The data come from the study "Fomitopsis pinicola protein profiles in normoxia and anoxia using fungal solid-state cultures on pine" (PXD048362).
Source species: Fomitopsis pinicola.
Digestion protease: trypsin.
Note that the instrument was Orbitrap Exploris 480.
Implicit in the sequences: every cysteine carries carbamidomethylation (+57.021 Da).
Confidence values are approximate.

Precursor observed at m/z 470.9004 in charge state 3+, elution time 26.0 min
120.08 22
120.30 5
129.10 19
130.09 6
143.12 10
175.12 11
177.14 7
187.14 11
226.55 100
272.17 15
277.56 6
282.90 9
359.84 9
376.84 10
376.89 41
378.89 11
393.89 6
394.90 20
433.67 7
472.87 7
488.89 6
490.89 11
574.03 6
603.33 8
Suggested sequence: KANAFAM(ox)EM(ox)IPR - 0.90
PTMs: oxidation on M7 and oxidation on M9
Theoretical neutral mass: 1409.6795 Da
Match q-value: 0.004
Measured neutral mass: 1409.679 Da
Annotated peaks: 175.12 = y1, 272.17 = y2, 603.33 = b6, 120.08 = immonium F